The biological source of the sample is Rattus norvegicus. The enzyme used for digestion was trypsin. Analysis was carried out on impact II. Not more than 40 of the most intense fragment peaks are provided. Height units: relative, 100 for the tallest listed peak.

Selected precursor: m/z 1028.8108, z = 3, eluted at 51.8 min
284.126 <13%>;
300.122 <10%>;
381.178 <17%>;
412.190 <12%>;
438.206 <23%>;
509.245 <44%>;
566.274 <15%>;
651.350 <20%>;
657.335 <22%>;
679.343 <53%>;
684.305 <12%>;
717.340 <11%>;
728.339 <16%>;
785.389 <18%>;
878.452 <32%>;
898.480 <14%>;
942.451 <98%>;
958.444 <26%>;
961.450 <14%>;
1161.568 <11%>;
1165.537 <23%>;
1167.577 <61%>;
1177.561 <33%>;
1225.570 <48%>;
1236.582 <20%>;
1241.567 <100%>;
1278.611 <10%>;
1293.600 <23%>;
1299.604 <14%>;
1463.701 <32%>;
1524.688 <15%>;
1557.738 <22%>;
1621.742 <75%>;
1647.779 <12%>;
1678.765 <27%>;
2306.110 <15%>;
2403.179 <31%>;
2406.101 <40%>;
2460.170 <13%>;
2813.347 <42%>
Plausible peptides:
* GLP(+15.99)GPP(+15.99)GAP(+15.99)GPQGFQGPPGEP(+15.99)GEPGASGPMGP(+15.99)R - doubtful, 30%
* none of these - leaning, 70%
Explained peaks: 717.340 y7, 942.451 y10, 1241.567 y13, 1524.688 y16, 1621.742 y17, 1678.765 y18, 2406.101 y25, 679.343 b8, 1278.611 b14, 1463.701 b16, 651.350 a8, 284.126 internal PGE, 300.122 internal GEP(+15.99), 381.178 internal P(+15.99)GPP(+15.99)